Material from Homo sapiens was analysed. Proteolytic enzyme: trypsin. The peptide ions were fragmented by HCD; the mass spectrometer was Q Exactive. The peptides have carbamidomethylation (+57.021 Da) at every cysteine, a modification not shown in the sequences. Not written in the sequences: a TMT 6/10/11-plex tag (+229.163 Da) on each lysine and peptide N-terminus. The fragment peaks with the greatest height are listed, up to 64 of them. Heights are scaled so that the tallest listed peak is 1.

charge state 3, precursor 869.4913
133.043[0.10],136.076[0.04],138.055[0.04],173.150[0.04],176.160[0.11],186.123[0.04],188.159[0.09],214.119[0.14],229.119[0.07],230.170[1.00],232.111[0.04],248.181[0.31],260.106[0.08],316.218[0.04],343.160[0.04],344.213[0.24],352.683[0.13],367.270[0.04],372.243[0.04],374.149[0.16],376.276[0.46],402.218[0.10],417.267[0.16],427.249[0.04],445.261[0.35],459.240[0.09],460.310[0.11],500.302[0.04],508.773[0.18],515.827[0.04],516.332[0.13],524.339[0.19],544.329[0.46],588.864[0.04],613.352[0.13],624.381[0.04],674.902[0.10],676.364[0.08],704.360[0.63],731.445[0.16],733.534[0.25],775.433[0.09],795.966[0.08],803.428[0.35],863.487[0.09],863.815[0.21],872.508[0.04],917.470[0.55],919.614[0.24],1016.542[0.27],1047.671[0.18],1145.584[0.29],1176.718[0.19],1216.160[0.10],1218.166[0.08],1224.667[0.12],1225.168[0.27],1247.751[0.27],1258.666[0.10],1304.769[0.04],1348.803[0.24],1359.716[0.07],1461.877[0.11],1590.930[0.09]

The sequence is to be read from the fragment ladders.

Precursor (3+) at m/z 869.4913: neutral mass 2605.452 Da.

Reading from the C-terminal end, the y series starts at water plus a proton (19.018):
y1 376.276: +357.258 = K(+229.16)
y2 733.534: +357.258 = K(+229.16)
y3 919.614: +186.080 = W
y4 1047.671: +128.057 = Q
y5 1176.718: +129.047 = E
y6 1247.751: +71.033 = A
y7 1348.803: +101.052 = T
y8 1461.877: +113.074 = L/I
y9 1590.930: +129.053 = E
From the last y ion up to MH+: 1015.53 = an unassigned stretch

Start at 1.007 (a proton) and follow the b series from the N-terminus:
b1 344.213: +343.206 = N with the terminal +229.16
b2 445.261: +101.048 = T
b3 544.329: +99.068 = V
b4 704.360: +160.031 = C(+57.02)
b5 803.428: +99.068 = V
b6 917.470: +114.042 = N
b7 1016.542: +99.072 = V
b8 1145.584: +129.042 = E
b9 1258.666: +113.082 = L/I
b10 1359.716: +101.050 = T

The match is the peptide NTVCVNVELTAEQWKK. Its calculated mass is 2605.451 Da. These steps cannot tell L from I.

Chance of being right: 0.99
Fragment ions: imm(C(cam)) 133.04; int VN-CO 186.12; int VN 214.12; int VE 229.12; whole tag 230.17; int VC-CO 232.11; int VC 260.11; a1 316.22; int NVE 343.16; b1 344.21; y2 2+ 367.27; int CVN 374.15; y1 376.28; a2 417.27; b2-H2O 427.25; b2 445.26; y3 2+ 460.31; y4-NH3 2+ 515.83; a3 516.33; y4 2+ 524.34; b3 544.33; y5 2+ 588.86; y6 2+ 624.38; y7 2+ 674.90; a4 676.36; b4 704.36; y8 2+ 731.45; y2 733.53; a5 775.43; y9 2+ 795.97; b5 803.43; p-H2O 3+ 863.49; p-NH3 3+ 863.82; b6 917.47; y3 919.61; b7 1016.54; y4 1047.67; b8 1145.58; y5 1176.72; y6 1247.75; b9 1258.67; y7 1348.80; b10 1359.72; y8 1461.88; y9 1590.93